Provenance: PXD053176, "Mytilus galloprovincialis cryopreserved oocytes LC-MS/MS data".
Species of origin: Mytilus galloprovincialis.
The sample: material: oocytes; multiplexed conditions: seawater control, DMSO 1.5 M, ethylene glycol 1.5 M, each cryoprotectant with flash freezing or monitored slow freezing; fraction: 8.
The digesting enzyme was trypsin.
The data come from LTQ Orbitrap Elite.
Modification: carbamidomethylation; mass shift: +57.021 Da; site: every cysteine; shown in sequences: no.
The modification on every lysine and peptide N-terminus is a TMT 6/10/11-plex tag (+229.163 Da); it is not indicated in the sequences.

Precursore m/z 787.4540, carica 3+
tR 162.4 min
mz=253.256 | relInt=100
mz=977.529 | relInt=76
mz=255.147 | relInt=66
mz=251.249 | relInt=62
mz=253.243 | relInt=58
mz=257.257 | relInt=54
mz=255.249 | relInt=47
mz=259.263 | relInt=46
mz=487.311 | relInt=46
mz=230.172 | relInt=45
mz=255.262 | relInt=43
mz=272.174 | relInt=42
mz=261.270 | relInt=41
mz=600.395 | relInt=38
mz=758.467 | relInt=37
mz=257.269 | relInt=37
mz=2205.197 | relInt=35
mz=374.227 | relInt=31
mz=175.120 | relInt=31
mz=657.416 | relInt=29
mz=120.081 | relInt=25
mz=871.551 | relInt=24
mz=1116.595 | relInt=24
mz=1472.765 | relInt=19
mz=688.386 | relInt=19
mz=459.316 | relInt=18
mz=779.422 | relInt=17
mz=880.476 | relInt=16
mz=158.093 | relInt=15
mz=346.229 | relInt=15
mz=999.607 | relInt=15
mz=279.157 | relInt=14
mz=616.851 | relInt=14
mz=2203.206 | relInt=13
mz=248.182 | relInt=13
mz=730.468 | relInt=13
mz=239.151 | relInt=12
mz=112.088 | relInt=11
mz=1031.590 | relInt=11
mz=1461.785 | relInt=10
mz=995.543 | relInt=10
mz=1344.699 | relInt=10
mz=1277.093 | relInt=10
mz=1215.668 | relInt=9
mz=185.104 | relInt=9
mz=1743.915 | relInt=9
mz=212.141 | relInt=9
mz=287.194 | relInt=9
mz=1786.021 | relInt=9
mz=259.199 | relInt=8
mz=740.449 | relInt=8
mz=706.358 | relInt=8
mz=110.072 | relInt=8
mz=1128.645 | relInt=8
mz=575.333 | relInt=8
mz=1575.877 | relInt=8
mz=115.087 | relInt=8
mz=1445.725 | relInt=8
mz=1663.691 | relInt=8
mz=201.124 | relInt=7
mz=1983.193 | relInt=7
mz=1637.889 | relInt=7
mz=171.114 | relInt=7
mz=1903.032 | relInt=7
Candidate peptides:
1) GSLLGTLQEVRPTGFFGVPR | 0.99
Monoisotopic mass: 2359.3215 Da
Precursor error: +7.9 ppm
Matched intensity: 51%
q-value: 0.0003
Organism: Mytilus galloprovincialis
Neutral mass: 2359.340 Da
Annotated peaks:
mz,ion
977.53,y9
255.15,y2-NH3
487.31,b3
230.17,intact tag
272.17,y2
600.40,b4
758.47,b6
374.23,b2
175.12,y1
657.42,b5
120.08,imm F
871.55,b7
1116.60,y10-NH3
1472.77,y13-NH3
459.32,a3
779.42,y7
880.48,y8
158.09,y1-NH3
346.23,a2
999.61,b8
616.85,y11++
730.47,a6
112.09,imm R-NH3
1215.67,y11-NH3
1743.92,y16-NH3
287.19,b1
1786.02,b15
259.20,a1
740.45,b6-H2O
1128.65,b9
575.33,y5
201.12,int SL
171.11,int LG